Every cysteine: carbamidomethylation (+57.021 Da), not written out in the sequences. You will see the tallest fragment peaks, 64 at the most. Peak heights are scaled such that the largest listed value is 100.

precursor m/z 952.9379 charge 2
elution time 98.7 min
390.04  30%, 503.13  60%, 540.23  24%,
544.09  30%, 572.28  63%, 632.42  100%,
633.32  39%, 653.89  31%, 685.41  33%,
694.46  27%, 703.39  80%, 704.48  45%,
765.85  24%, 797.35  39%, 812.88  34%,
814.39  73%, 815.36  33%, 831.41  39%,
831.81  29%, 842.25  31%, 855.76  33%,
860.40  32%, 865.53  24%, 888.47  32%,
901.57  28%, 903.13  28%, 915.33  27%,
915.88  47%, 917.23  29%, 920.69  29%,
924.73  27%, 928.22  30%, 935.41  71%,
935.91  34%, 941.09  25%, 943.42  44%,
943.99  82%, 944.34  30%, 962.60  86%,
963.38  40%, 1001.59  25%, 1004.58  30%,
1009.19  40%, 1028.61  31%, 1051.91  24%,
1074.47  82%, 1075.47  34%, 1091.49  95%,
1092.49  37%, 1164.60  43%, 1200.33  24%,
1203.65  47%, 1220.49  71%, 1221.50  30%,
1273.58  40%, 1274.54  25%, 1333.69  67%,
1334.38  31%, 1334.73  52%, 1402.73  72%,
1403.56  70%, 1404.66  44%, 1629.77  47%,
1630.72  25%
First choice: GQWEALEEMQAENLTR
Confidence in the match: almost certain, 99%
Formula: C80H125N23O29S
Calculated mass: 1903.8734 Da
Precursor error: -6.4 ppm
Share of listed intensity explained: 57%
Bonds covered: 12 of 15
Source protein: NADP-dependent oxidoreductase domain-containing protein (AB1Y20_007645, A0AB34IWQ3)
Protein positions: 174-189
Taxon: Prymnesium parvum
Precursor neutral mass: 1903.861 Da
Order taken from the database: W3-E4, N13-L14, T15-R16
Peak identities:
- 572.28: b5
- 632.42: y5
- 633.32: y5 iso1
- 685.41: b6
- 703.39: y6
- 704.48: y6 iso1
- 797.35: b7-NH3
- 814.39: b7
- 815.36: b7 iso1
- 831.41: y7
- 860.40: y14++
- 924.73: y15++
- 943.42: b8
- 943.99: precursor-H2O++
- 962.60: y8
- 1074.47: b9
- 1075.47: b9 iso1
- 1091.49: y9
- 1092.49: y9 iso1
- 1220.49: y10
- 1221.50: y10 iso1
- 1273.58: b11
- 1274.54: b11 iso1
- 1333.69: y11
- 1402.73: b12
- 1403.56: b12 iso1
- 1404.66: y12
- 1629.77: b14
- 1630.72: b14 iso1

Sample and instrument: Taxonomy: Prymnesium parvum. Recorded for this sample: strain: 12B1; material: lyophilized cell pellet; extract: tryptic peptides (urea/SDS lysate). Protease used: trypsin. Spectra from Orbitrap Fusion, fragmentation method CID. Fragment m/z values are accurate only to about 0.5.